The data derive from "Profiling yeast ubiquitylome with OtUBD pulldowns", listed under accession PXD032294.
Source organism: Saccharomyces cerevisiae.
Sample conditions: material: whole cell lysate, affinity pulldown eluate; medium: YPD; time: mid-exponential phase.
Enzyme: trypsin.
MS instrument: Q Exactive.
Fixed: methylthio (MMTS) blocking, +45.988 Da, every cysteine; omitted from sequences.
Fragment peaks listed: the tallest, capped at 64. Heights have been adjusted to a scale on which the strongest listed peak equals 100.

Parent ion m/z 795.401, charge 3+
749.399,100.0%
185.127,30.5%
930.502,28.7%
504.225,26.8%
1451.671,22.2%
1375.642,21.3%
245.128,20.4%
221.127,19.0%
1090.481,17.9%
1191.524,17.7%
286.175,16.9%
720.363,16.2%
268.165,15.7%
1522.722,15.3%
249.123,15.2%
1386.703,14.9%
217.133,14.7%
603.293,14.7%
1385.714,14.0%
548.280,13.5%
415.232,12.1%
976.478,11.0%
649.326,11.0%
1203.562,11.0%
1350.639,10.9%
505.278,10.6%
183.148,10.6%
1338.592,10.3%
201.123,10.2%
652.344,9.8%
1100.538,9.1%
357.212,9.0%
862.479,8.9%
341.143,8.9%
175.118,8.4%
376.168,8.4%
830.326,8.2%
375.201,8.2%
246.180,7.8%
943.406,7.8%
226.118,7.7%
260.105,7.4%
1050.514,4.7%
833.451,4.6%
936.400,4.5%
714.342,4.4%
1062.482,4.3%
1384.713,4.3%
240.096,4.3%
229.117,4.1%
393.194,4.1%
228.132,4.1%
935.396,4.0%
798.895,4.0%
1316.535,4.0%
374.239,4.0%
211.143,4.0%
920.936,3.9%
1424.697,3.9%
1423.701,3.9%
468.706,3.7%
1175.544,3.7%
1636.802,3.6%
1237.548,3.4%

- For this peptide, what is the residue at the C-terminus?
  Lysine [K].

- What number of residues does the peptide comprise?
  A total of 20 residues.

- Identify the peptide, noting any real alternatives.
  AITFLNEGREEDFIPFMQVK 99%

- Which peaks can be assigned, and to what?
  185.127 (b2) | 246.180 (y2) | 268.165 (b3-H2O) | 286.175 (b3) | 357.212 (y3-NH3) | 374.239 (y3) | 375.201 (y6++) | 376.168 (int PFM) | 415.232 (b4-H2O) | 504.225 (int PFMQ) | 505.278 (y4) | 603.293 (int PFMQV) | 652.344 (y5) | 749.399 (y6) | 862.479 (y7) | 976.478 (y16++) | 1100.538 (y18++) | 1375.642 (b12) | 1522.722 (b13)

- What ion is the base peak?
  It is y6 at m/z 749.399: the last 6 residues (PFMQVK), charge 1+.

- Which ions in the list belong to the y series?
  y2, y3, y4, y5, y6, y7, y16 and y18.

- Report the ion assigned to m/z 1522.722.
  The ion at m/z 1522.722 is b13, corresponding to the first 13 residues (AITFLNEGREEDF), charge 1+.

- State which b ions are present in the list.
  b2, b3, b12 and b13.